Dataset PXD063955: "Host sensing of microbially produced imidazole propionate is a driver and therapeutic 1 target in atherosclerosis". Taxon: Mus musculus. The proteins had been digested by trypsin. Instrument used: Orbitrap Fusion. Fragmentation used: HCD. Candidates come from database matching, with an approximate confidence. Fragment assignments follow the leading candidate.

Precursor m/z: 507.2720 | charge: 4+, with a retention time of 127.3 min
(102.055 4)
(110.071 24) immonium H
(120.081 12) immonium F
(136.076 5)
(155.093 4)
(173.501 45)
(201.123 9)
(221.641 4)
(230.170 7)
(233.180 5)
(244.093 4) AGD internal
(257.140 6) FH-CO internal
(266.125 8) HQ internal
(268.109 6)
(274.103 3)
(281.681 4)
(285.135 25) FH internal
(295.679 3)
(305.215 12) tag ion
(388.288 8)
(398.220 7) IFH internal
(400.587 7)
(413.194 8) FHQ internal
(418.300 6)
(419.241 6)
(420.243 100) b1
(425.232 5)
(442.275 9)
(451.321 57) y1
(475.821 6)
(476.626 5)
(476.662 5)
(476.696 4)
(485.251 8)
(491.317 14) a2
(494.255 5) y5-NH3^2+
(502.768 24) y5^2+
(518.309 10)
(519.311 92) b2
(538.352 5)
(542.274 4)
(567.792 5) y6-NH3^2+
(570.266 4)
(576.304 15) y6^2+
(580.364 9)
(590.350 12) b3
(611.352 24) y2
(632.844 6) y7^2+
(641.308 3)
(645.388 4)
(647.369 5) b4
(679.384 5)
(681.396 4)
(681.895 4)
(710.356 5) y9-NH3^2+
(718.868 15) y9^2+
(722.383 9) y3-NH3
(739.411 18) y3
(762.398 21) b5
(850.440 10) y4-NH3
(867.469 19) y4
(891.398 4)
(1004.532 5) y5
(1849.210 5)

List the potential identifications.
1. [TMTpro]-DVAGDIFHQQC[Carbamidomethyl]K[TMTpro] [firm, 99%]

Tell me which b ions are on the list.
b1, b2, b3, b4 and b5.

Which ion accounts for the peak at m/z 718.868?
At m/z 718.868: y9^2+, corresponding to the last 9 residues (GDIFHQQCK), charge 2+.

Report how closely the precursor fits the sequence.
The calculated value is m/z 507.2722, and the resulting error is -0.5 ppm.